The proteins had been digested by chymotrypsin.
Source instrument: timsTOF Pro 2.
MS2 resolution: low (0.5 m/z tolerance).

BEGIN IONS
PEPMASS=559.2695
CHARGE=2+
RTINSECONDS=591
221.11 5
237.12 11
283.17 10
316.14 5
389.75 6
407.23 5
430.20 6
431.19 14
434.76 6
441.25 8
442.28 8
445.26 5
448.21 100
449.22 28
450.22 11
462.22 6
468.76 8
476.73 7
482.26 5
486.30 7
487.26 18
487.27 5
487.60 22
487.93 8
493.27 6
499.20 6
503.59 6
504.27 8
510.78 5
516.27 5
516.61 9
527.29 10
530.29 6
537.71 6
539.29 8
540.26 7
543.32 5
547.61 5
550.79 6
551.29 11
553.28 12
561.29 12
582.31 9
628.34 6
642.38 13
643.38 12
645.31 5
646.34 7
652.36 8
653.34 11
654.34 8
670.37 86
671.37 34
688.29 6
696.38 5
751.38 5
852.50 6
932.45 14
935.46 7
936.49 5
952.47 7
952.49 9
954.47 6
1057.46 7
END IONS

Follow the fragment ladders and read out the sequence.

The neutral mass calculated from the precursor m/z 559.2695 and charge 2+ is 1116.524 Da.

From the C-terminus, the y series, with water plus one proton (19.018) as its origin:
y2 237.12: +218.10 = a gap that could be A + F, or A + M(+15.99), or M + S
y4 448.21: +211.09 = a gap that could be N + P
y5 561.29: +113.08 = L/I
y ion 932.45: +371.16 = unidentified residues
The last y ion falls 185.08 short of MH+, which corresponds to a gap that could be A + N, or G + K/Q

b ladder (N-terminus first), start = proton (1.007):
b ion 442.28: +441.27 = unidentified residues
b ion 670.37: +228.09 = a gap that could be D + L/I, or E + V, or M + P, or N + N
b ion 952.49: +282.12 = unidentified residues
What remains between the final b ion and the whole peptide (MH+, less water)? 147.03 = perhaps F, or M(+15.99)

Across the two ladders, b 442.28 to the complement of y 932.45: 256.19 = perhaps K/Q + K/Q
Across the two ladders, b 442.28 to the complement of y 561.29: 114.97 = D
Across the two ladders, b 952.49 to the complement of y 237.12: 71.07 = A

Partial sequence: [gap 185.08][gap 256.19]DL[gap 211.09]A[gap 147.03]. I and L are not distinguished.

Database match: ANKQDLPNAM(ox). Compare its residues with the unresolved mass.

Gap 185.08 -> AN (185.080)
Gap 256.19 -> KQ (256.154)
Gap 211.09 -> PN (211.096)
Gap 147.03 -> M(ox) (147.035)
The peptide's calculated mass is 1116.523 Da.

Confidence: 99%
Matched peaks: 237.12 -> y2, 430.20 -> y4-18, 431.19 -> y4-17, 441.25 -> b8(2+), 442.28 -> b4, 448.21 -> y4, 449.22 -> y4 isotope, 539.29 -> b5-18, 543.32 -> y5-18, 561.29 -> y5, 642.38 -> a6, 652.36 -> b6-18, 653.34 -> b6-17, 670.37 -> b6, 671.37 -> b6 isotope, 932.45 -> y8, 935.46 -> b9-17, 952.49 -> b9